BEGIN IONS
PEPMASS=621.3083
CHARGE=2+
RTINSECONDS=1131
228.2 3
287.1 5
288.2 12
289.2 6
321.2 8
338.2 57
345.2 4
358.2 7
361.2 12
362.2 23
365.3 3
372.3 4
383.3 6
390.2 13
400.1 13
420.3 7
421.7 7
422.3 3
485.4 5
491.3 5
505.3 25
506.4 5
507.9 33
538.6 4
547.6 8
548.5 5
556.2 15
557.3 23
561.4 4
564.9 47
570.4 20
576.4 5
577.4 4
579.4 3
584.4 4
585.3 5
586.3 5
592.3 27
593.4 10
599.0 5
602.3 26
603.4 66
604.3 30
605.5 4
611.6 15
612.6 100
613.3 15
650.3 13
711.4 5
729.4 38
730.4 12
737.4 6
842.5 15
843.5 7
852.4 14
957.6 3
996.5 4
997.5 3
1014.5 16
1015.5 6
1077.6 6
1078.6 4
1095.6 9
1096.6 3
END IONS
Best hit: INGDIHSN[+0.9840]GSVK, probability 99%
Chemical formula: C51H84N16O20; Error: -2.2 ppm; Intensity explained: 50%; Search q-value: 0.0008; Source protein: Polymer-forming protein (SAMN02745229_03304, A0A1M6CB64); Location: 276-287; Measured neutral mass: 1240.602 Da; Stretches of unproven order: G9-V11
Annotated peaks:
- y7 2+, 365.3
- b4-NH3, 383.3
- y4, 390.2
- b4, 400.1
- a5, 485.4
- y5, 505.3
- y5 13C, 506.4
- y10 2+, 507.9
- y11 2+, 564.9
- y6, 592.3
- y6 13C, 593.4
- parent-H2O 2+, 612.6
- b6, 650.3
- y7-H2O, 711.4
- y7, 729.4
- y7 13C, 730.4
- b7, 737.4
- y8, 842.5
- y8 13C, 843.5
- b8, 852.4
- y9, 957.6
- y10, 1014.5
- y10 13C, 1015.5
- b11-H2O, 1077.6
- b11, 1095.6
- b11 13C, 1096.6

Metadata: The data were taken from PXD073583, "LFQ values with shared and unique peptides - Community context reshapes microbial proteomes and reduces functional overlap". Sample conditions: medium: YCFA medium. Protein digestion was performed with trypsin. For these spectra the fragmentation method was CID. MS2 resolution: low (0.5 m/z tolerance).